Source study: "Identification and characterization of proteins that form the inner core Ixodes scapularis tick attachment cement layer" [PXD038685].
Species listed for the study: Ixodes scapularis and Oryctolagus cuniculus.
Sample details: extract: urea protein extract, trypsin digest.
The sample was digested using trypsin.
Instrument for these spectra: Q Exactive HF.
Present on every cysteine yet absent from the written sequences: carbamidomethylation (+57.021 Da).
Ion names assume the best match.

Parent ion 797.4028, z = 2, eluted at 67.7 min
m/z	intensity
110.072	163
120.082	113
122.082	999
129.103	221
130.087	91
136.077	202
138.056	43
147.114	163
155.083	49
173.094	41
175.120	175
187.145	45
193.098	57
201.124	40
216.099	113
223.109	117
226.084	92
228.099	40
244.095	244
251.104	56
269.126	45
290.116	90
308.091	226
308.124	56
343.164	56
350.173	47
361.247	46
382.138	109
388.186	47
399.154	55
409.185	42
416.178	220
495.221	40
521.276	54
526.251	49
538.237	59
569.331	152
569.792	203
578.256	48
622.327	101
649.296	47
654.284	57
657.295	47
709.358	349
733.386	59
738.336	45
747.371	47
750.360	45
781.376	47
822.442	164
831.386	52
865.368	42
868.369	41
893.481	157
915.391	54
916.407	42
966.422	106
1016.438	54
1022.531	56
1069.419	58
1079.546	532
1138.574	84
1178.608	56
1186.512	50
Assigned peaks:
129.10: y1-H2O
130.09: y1-NH3
147.11: y1
155.08: b2-H2O
173.09: b2
269.13: b3-H2O
343.16: int NEV
361.25: y3
388.19: a4
399.15: b4-NH3
416.18: b4
521.28: y4
622.33: y5
709.36: y6
822.44: y7
893.48: y8
1022.53: y9
1079.55: y10
1178.61: y11
Likeliest peptide: ATNEVGEAISTCTIK 0.99
Mods: only the fixed ones | Molecular formula: C65H112N18O26S | Monoisotopic mass: 1592.7716 Da | Error: +12.2 ppm | Intensity explained: 35% | Cleavages seen: 11 of 14 | Protein: Kettin, putative (IscW_ISCW017764, B7PGA6) | Position in protein: 2633-2647 | Species: Ixodes scapularis | Order not shown by the fragments: A1-T2, N3-E4, T13-I14